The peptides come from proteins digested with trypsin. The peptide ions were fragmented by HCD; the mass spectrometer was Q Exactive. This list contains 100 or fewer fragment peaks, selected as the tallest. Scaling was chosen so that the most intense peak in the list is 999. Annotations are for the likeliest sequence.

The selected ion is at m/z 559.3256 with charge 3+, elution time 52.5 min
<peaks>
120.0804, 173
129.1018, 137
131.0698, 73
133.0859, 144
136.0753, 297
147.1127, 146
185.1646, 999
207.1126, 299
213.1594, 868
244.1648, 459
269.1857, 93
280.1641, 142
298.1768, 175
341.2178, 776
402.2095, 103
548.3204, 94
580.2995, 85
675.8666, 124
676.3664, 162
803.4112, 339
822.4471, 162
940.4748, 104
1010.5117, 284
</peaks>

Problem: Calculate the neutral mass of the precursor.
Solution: (m/z − 1.00728) × 3 = 1674.955 Da.

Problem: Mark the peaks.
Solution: 147.11 -> y1 | 244.16 -> y2 | 341.22 -> y3 | 803.41 -> y7 | 402.21 -> y7^2 | 940.47 -> y8 | 675.87 -> y12^2 | 213.16 -> b2 | 129.10 -> y1-18 | 185.16 -> a2 | 280.16 -> IPS-18 internal | 298.18 -> IPS internal | 548.32 -> PSLLH internal | 136.08 -> immonium Y | 676.37 -> y12^2 iso1

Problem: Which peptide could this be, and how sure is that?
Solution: IVIPSLLHPAMYPPK - 0.99

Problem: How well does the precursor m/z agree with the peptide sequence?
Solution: Compared with the calculated m/z (559.3250), the error amounts to +1.1 ppm.

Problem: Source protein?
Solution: Elongator complex protein 4 (ELP4, Q02884), residues 286 to 300.